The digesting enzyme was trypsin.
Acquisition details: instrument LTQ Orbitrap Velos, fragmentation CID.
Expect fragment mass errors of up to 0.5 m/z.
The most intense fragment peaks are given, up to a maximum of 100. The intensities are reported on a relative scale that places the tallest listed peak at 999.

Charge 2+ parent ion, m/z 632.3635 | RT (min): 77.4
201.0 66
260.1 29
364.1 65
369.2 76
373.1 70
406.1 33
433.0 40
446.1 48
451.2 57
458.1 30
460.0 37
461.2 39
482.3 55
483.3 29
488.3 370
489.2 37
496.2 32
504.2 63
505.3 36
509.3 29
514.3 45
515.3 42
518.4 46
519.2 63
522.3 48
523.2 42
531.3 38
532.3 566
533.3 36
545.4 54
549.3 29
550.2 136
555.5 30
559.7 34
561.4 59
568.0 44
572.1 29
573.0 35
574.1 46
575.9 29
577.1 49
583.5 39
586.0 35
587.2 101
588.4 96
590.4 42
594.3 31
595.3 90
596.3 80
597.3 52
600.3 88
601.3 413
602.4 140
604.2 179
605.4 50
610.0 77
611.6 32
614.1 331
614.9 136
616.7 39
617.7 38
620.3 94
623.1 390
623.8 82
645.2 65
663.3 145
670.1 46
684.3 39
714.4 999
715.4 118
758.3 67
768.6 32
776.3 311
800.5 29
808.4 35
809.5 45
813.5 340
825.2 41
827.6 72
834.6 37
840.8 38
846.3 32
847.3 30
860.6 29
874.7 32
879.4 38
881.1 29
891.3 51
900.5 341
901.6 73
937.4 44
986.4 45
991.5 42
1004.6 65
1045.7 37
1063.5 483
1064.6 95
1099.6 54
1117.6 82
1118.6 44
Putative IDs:
#1 AEYSVLLDILK | 99%
Mods: none; Calculated monoisotopic mass: 1262.7122 Da; Error: +0.2 ppm; Share of listed intensity explained: 61%; Bond coverage: 9 of 10; Measured neutral mass: 1262.712 Da
Explained peaks:
  260.1 y2 +LK
  373.1 y3 +I
  488.3 y4 +D
  601.3 y5 +L
  714.4 y6 +L
  813.5 y7 +V
  900.5 y8 +S
  1063.5 y9 +Y
  532.3 y9^2
  201.0 b2 +AE
  364.1 b3 +Y
  451.2 b4 +S
  550.2 b5 +V
  663.3 b6 +L
  776.3 b7 +L
  891.3 b8 +D
  1004.6 b9 +I
  1117.6 b10 +L
  1045.7 y9-18
  433.0 b4-18
  645.2 b6-18
  758.3 b7-18
  986.4 b9-18
  1099.6 b10-18
  623.1 prec-18^2
  489.2 y4 13C
  602.4 y5 13C
  715.4 y6 13C
  901.6 y8 13C
  1064.6 y9 13C
  1118.6 b10 13C